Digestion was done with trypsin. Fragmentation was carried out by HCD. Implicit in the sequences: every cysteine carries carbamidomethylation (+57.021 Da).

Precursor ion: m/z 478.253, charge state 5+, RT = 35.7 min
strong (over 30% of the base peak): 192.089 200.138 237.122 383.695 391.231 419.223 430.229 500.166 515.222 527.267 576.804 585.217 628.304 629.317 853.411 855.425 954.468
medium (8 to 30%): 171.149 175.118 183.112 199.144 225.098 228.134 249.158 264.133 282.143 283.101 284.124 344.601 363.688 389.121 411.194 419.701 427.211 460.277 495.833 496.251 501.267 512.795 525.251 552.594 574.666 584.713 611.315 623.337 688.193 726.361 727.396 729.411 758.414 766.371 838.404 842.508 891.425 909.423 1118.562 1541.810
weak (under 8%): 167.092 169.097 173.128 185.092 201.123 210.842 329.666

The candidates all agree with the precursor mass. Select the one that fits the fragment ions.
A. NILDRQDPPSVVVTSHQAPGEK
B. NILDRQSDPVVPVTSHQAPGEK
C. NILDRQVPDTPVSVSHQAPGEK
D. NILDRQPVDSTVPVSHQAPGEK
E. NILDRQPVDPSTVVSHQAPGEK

The peptide is NILDRQDPPSVVVTSHQAPGEK (A). b and y ion matches: 14 for A, 12 for B, 12 for C, 11 for D and 12 for E.

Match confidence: secure
Marked peaks: y3++ at 167.092 | int AP at 169.097 | int VV-CO at 171.149 | int VT-CO at 173.128 | int VT-H2O at 183.112 | int PS at 185.092 | int VV at 199.144 | a2 at 200.138 | int VT at 201.123 | int SH at 225.098 | b2 at 228.134 | int PPS-H2O at 264.133 | int PPS at 282.143 | int PGE at 284.124 | y7++ at 383.695 | b7-NH3++ at 419.701 | y8++ at 427.211 | y4 at 430.229 | y5 at 501.267 | int DRQD at 515.222 | y10++ at 527.267 | y11++ at 576.804 | y6-H2O at 611.315 | y6 at 629.317 | y21+++ at 758.414 | y7 at 766.371 | b7-NH3 at 838.404 | y8 at 853.411 | b7 at 855.425 | y9 at 954.468 | b10-H2O at 1118.562